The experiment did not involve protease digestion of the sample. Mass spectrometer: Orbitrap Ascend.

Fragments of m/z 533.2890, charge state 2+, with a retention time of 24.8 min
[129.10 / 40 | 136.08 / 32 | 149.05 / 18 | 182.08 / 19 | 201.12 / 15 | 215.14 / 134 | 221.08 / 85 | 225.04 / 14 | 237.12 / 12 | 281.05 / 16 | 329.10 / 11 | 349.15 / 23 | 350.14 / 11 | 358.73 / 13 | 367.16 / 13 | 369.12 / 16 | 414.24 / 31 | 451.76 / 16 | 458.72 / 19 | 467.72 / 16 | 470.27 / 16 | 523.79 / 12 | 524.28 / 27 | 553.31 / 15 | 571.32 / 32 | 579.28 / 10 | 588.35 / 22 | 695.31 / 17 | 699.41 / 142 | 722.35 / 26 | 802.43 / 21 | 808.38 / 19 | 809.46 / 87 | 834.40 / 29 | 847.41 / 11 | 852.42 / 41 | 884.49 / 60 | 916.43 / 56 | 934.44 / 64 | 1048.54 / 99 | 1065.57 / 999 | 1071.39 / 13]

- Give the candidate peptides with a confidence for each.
  REALTKQGY (near certain)

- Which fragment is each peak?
  182.08 (y1); 367.16 (y3); 470.27 (b4); 571.32 (b5); 699.41 (b6); 414.24 (b7 2+); 884.49 (b8); 349.15 (y3-H2O); 350.14 (y3-NH3); 579.28 (y5-NH3); 553.31 (b5-H2O); 809.46 (b7-H2O); 524.28 (precursor-H2O 2+); 1065.57 (precursor); 136.08 (imm Y)

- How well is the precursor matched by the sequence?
  Theoretical m/z = 533.2880, thus error = +1.9 ppm.

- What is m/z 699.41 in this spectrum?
  Peak at m/z 699.41, assigned b6: the first 6 residues (REALTK), charge 1+.

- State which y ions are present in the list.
  y1 and y3.

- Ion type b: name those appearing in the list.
  b4, b5, b6, b7 and b8.